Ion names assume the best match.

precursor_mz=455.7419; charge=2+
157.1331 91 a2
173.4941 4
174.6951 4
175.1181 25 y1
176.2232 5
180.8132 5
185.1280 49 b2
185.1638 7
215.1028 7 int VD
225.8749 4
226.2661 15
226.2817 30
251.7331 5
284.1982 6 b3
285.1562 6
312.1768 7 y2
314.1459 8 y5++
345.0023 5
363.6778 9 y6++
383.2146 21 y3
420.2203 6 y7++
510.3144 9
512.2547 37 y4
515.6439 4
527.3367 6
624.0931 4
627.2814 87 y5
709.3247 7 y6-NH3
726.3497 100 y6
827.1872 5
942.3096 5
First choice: ALVDEAHR
Certainty: high, 99%
Alternatives: none
Mods: none
Formula: C38H63N13O13
Share of listed intensity explained: 79%
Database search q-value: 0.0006
Protein match: 1,4-alpha-glucan branching enzyme (CHLRE_10g444700v5, A0A2K3DAR1)
Position in protein: 397-404
Neutral mass: 909.469 Da

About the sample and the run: Organisms in this study: Synechocystis sp. PCC 6803 and Chlamydomonas reinhardtii. Experimental condition: extract: co-immunoprecipitation eluate, in-gel trypsin digest. Peptides were produced with trypsin as the protease. Fragmentation was done with HCD.